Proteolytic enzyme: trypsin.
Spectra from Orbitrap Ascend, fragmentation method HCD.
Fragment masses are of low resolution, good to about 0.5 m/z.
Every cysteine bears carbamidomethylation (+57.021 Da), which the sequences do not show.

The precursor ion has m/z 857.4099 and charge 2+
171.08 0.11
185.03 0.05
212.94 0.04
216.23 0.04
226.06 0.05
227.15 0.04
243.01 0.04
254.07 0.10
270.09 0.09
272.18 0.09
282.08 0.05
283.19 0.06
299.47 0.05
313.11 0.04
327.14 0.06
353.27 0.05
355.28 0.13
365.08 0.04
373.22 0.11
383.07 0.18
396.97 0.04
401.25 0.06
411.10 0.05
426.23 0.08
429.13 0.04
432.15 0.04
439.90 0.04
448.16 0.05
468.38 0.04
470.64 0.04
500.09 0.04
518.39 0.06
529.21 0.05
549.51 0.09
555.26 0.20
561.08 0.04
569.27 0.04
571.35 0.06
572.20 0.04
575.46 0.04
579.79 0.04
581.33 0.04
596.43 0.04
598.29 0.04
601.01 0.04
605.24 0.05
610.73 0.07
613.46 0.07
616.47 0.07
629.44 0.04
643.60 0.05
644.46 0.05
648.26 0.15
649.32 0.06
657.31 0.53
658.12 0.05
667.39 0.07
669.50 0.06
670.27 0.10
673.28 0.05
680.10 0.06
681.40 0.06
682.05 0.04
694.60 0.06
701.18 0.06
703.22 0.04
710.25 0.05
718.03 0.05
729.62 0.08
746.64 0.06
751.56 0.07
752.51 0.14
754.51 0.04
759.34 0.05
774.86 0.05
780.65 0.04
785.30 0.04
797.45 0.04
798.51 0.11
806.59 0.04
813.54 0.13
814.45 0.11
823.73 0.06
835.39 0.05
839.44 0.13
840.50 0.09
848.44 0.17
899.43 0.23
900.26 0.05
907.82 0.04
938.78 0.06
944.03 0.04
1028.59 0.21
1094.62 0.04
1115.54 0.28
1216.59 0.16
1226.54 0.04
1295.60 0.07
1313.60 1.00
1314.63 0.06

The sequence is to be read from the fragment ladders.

The precursor ion (m/z 857.4099, charge 2+) has a neutral mass of 1712.805 Da.

Reading the y ions from the C-terminus, with water plus a proton (19.018) as the start:
y2 313.11: +294.09 = perhaps F + F, or F + M(+15.99), or M + Y, or M(+15.99) + M(+15.99) (order unknown)
y3 426.23: +113.12 = L/I
y4 555.26: +129.03 = E
y5 670.27: +115.01 = D
y6 798.51: +128.24 = K/Q
y7 899.43: +100.92 = T
y8 1028.59: +129.16 = E
y9 1115.54: +86.95 = S
y10 1216.59: +101.05 = T
y11 1313.60: +97.01 = P
Beyond the last y ion, up to the whole peptide (MH+): 400.21 = residues left unassigned

Reading the b ions from the N-terminus, with a proton (1.007) as the start:
b2 171.08: +170.07 = perhaps A + V, or G + L/I (order unknown)
b3 272.18: +101.10 = T
b4 401.25: +129.07 = E

Combined: <170.07>TEPTSET(K/Q)DEL<294.09>. These steps give only the mass of each gap. Any L could be I.

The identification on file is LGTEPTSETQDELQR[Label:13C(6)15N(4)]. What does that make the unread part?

Gap 170.07 -> LG (170.106)
Gap 294.09 -> QR[Label:13C(6)15N(4)] (294.168)
Calculated mass 1712.809 Da; observed 1712.805 Da.

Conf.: 99%
Explained peaks:
* 171.08 = b2
* 254.07 = b3-H2O
* 272.18 = b3
* 313.11 = y2
* 373.22 = a4
* 383.07 = b4-H2O
* 401.25 = b4
* 426.23 = y3
* 549.51 = y9-H2O^2
* 555.26 = y4
* 571.35 = a6
* 581.33 = b6-H2O
* 657.31 = y11^2
* 670.27 = y5
* 797.45 = b8-H2O
* 798.51 = y6
* 848.44 = p-H2O^2
* 899.43 = y7
* 900.26 = y7+i
* 1028.59 = y8
* 1115.54 = y9
* 1216.59 = y10
* 1295.60 = y11-H2O
* 1313.60 = y11
* 1314.63 = y11+i